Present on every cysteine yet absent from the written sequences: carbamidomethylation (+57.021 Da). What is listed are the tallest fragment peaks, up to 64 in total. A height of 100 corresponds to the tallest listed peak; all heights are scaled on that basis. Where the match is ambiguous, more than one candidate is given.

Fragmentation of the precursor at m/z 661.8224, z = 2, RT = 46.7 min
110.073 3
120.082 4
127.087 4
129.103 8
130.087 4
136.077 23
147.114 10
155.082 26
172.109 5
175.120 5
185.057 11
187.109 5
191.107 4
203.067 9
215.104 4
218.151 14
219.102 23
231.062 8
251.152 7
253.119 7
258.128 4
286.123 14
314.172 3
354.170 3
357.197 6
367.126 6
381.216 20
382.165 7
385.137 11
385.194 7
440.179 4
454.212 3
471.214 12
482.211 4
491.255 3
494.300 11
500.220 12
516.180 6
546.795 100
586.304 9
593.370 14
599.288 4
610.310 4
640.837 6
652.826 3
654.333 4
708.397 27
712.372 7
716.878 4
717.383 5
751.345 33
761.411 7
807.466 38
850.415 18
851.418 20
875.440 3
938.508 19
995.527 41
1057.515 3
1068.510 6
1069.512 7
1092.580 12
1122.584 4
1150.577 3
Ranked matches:
* DDPGMVDVLYAK (prob. 99%)
Chemical formula: C58H91N13O20S | Precursor mass error: +5.9 ppm | Matched intensity: 65% | Bonds covered: 10 of 11 | Protein: Activating signal cointegrator 1 complex subunit 1 (ASCC1, Q8N9N2) | Position in protein: 257-268 | Organism: Homo sapiens | Precursor neutral mass: 1321.630 Da | Stretches of unproven order: none
Ion assignments:
m/z 546.795: y10(2+)
m/z 995.527: y9
m/z 807.466: y7
m/z 708.397: y6
m/z 155.082: PG internal
m/z 136.077: immonium Y
m/z 381.216: y3
m/z 938.508: y8
m/z 593.370: y5
m/z 218.151: y2
m/z 286.123: PGM internal
m/z 1092.580: y10
m/z 500.220: PGMVD internal
m/z 385.137: b4
m/z 494.300: y4
m/z 147.114: y1
m/z 203.067: a2
m/z 129.103: y1-18
m/z 231.062: b2
m/z 385.194: PGMV internal
m/z 516.180: b5
m/z 367.126: b4-18
m/z 187.109: VD-28 internal
m/z 599.288: PGMVDV internal
m/z 215.104: VD internal
m/z 130.087: y1-17
m/z 127.087: PG-28 internal
m/z 491.255: DVLY internal
m/z 314.172: VDV internal

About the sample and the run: Species of origin: Homo sapiens. Fragmentation type: HCD.